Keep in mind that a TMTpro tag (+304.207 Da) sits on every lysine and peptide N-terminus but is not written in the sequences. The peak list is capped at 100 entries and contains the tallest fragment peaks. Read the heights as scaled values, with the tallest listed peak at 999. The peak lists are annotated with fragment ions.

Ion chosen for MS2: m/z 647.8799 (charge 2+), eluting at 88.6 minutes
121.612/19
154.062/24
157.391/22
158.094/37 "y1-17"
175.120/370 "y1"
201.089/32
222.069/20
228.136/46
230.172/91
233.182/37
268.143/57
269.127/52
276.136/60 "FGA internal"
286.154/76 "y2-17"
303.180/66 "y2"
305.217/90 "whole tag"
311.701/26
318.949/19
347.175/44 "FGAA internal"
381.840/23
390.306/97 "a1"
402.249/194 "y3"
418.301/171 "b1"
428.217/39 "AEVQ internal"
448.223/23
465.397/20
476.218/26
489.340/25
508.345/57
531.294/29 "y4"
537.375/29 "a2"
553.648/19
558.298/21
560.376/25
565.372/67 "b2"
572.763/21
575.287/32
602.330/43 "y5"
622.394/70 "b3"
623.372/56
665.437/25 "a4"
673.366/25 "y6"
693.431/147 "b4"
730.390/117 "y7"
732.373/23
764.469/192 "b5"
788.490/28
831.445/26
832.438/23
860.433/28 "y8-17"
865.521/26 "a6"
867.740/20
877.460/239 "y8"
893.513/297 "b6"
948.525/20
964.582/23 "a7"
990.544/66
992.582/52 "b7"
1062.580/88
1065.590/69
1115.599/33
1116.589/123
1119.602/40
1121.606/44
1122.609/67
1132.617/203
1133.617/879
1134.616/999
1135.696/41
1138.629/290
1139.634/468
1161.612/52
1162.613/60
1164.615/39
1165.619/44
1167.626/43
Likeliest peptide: LFGAAEVQR [0.99]
Modified residues: only the fixed ones; Molecular formula: C52[13C]7H96N14[15N]2O16; Calculated mass: 1293.7366 Da; Mass error: +6.7 ppm; Explained intensity: 37%; Bonds covered: 8 of 8; Protein match: Spectrin alpha chain, non-erythrocytic 1 (Sptan1, P16546); Precursor neutral mass: 1293.745 Da; Order not fixed by the main ion series: none

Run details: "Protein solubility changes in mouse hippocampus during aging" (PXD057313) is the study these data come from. Sample species: Mus musculus. Recorded for this sample: run type: fraction series; material: hippocampus; fraction: 9. Proteins were subjected to digestion with trypsin. Peptides were fragmented with HCD and the spectra were recorded on Orbitrap Exploris 480.